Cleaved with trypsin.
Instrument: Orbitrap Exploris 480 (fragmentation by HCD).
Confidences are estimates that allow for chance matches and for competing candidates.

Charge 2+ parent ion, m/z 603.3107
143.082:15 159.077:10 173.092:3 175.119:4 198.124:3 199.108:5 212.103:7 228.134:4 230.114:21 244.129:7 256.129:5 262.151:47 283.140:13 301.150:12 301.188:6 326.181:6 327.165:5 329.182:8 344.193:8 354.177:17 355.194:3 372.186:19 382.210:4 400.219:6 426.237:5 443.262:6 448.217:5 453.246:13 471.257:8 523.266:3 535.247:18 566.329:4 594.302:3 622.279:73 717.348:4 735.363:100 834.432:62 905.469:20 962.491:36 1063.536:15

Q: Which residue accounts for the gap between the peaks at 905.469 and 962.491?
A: The residue mass of glycine (G) is 57.021, which matches the gap of 57.022.

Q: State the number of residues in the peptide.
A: 13 residues in total.

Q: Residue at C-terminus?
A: R, that is, arginine.

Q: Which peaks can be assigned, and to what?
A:
- 143.082: b2
- 159.077: internal TG
- 173.092: internal AT
- 175.119: y1
- 212.103: internal ATG-H2O
- 228.134: internal GAV
- 230.114: internal ATG
- 244.129: b3
- 262.151: y2
- 283.140: b4-H2O
- 301.150: b4
- 329.182: internal TGAV
- 344.193: a5
- 354.177: b5-H2O
- 372.186: b5
- 443.262: a6
- 448.217: y4
- 471.257: b6
- 523.266: y11-H2O++
- 535.247: y5
- 566.329: b7-H2O
- 594.302: parent-H2O++
- 622.279: y6
- 717.348: y7-H2O
- 735.363: y7
- 834.432: y8
- 905.469: y9
- 962.491: y10
- 1063.536: y11

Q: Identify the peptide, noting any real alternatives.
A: AATGAVLSSADSR
Certainty: high

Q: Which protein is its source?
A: Chitin-binding type-2 domain-containing protein (RvY_06764-1, A0A1D1V5Z4, Ramazzottius varieornatus), residues 155 to 167.